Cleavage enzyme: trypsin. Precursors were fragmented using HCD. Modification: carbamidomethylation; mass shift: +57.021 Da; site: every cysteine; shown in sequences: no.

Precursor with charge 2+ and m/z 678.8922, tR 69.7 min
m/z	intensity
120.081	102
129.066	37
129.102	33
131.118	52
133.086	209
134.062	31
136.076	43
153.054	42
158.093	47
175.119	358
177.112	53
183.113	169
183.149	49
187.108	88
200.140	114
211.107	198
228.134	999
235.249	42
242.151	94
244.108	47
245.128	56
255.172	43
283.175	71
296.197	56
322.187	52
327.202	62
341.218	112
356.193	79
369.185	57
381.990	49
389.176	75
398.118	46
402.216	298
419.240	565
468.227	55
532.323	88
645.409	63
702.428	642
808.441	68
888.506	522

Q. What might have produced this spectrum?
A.
  LNLQWGLIPFR	very high

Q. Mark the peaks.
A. y1 = 175.12, y2 = 322.19, y3 = 419.24, y4 = 532.32, y5 = 645.41, y6 = 702.43, y7 = 888.51, b2 = 228.13, b3 = 341.22, y1-NH3 = 158.09, y3-NH3 = 402.22, b2-NH3 = 211.11, b7-NH3 = 808.44, a2 = 200.14, LQ internal = 242.15, WG internal = 244.11, PF internal = 245.13, NLQ internal = 356.19, F immonium = 120.08

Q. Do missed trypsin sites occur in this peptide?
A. It has none.

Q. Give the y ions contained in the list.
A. y1, y2, y3, y4, y5, y6 and y7.